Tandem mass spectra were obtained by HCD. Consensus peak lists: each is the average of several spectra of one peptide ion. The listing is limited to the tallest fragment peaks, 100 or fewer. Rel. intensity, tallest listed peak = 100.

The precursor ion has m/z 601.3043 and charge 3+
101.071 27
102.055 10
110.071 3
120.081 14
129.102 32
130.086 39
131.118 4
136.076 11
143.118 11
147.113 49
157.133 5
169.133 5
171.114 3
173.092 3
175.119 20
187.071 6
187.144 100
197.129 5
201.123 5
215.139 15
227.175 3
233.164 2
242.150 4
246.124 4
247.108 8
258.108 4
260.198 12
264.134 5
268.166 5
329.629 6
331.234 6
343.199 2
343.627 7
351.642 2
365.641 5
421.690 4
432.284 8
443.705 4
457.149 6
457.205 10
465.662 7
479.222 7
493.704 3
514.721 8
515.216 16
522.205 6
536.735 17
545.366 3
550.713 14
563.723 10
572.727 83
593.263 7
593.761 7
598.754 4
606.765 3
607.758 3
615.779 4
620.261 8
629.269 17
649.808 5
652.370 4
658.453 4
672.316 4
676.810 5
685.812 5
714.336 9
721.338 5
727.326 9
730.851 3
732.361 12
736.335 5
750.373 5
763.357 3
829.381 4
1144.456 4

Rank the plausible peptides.
TLQYGEALDDLLTAIK with a potassium ion in place of a proton (+37.956 Da); the site is not settled 99%

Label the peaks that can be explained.
imm. Q 101.071, y1-H2O 129.102, y1-NH3 130.086, imm. Y 136.076, y1 147.113, a2 187.144, b2-H2O 197.129, b2 215.139, y2 260.198, y3 331.234, b3 343.199, y4 432.284, y5 545.366, y6 658.453, b10 1144.456

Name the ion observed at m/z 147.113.
The ion y1 accounts for m/z 147.113: the last residue (K), charge 1+.